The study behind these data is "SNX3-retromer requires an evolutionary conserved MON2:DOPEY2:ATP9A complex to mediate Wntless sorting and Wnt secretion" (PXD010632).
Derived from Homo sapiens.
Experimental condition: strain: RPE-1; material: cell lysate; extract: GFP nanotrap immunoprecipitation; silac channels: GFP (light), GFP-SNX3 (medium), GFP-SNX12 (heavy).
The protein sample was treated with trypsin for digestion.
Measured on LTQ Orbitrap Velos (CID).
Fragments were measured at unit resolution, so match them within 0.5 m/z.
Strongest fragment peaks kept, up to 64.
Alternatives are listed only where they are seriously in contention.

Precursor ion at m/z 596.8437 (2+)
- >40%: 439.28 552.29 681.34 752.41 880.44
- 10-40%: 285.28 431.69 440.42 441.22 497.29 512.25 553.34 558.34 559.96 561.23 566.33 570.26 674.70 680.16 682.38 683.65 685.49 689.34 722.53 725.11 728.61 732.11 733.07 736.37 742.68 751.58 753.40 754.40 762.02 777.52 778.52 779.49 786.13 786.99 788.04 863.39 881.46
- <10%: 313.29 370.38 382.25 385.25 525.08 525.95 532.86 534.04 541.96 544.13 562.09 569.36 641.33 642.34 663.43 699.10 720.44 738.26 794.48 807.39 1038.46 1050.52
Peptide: AAGLQAEIGQVK(+8)
Match confidence: near certain
Mods: a heavy SILAC label on K12
Explained intensity: 48%
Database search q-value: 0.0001
Species: Homo sapiens
Neutral mass: 1191.673 Da
Peak assignments: 313.29 [b4+]; 382.25 [y3+]; 439.28 [y4+]; 440.42 [y4+ isotope]; 441.22 [b5+]; 497.29 [y9++]; 512.25 [b6+]; 525.95 [y10++]; 552.29 [y5+]; 553.34 [y5+ isotope]; 641.33 [b7+]; 681.34 [y6+]; 682.38 [y6+ isotope]; 736.37 [b8-H2O+]; 752.41 [y7+]; 753.40 [y7+ isotope]; 880.44 [y8+]; 881.46 [y8+ isotope]; 1038.46 [b11+]; 1050.52 [y10+]